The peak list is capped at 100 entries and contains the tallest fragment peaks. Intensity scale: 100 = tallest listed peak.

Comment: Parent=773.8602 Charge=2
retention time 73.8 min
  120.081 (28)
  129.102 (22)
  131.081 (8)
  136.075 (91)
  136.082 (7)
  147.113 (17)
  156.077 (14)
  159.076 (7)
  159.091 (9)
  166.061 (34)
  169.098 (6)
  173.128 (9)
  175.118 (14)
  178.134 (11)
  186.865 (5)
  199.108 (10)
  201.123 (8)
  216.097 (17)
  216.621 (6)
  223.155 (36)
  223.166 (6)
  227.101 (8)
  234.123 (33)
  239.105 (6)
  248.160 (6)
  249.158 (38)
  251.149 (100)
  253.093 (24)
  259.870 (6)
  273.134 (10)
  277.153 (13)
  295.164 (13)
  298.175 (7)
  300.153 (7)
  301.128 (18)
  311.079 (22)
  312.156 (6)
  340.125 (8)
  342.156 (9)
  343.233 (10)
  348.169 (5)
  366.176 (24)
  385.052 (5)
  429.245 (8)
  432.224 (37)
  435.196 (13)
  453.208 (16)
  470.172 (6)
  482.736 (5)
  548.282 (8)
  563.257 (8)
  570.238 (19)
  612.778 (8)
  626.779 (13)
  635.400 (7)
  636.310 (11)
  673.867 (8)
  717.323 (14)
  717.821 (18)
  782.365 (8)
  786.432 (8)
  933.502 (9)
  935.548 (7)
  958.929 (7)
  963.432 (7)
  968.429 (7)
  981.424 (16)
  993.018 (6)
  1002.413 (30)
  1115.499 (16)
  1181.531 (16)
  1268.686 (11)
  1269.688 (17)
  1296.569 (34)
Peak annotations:
m/z 295.16: y2
m/z 432.22: y3
m/z 636.31: y5
m/z 981.42: y8
m/z 1296.57: y11
m/z 717.32: y12(2+)
m/z 251.15: b2
m/z 366.18: b3
m/z 453.21: b4
m/z 782.37: b7
m/z 968.43: b9
m/z 1115.50: b10
m/z 626.78: b11(2+)
m/z 277.15: y2-18
m/z 348.17: b3-18
m/z 435.20: b4-18
m/z 548.28: b5-18
m/z 223.16: a2
m/z 173.13: internal SI-28
m/z 201.12: internal SI
m/z 253.09: internal HD
m/z 273.13: internal HY-28
m/z 301.13: internal HY
m/z 340.13: internal HDS
m/z 342.16: internal GFH
m/z 120.08: imm. F
m/z 136.08: imm. Y
m/z 717.82: y12(2+) 13C
Best hit: LHDSISEEGFHYL
Certainty: 0.99
Mods: none
Formula: C70H99N17O23
Mass error: -2.7 ppm
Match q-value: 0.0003
Measured neutral mass: 1545.706 Da
Stretches of unproven order: S6-E7, Y12-L13

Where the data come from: The sample was prepared from Homo sapiens. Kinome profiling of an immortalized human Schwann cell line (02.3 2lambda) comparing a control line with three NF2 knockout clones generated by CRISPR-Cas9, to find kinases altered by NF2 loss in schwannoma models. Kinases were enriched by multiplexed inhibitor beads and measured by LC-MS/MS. Cell lysates (1 mg protein) enriched on multiplexed kinase inhibitor beads (MIB), eluted, reduced, alkylated, trypsin digested, desalted; nanoLC C18 120-min gradient, Orbitrap data-dependent HCD MS/MS. Sample conditions: strain: hTERT ipn02.3 2lambda Schwann cell line; material: cultured Schwann cells; genotype: NF2 knockout; clone: NF2 knockout clone 3; medium: DMEM with 10% fetal bovine serum; extract: multiplexed kinase inhibitor bead (MIB) enrichment. The proteins were cleaved with trypsin. Which instrument and fragmentation? Q Exactive HF and HCD.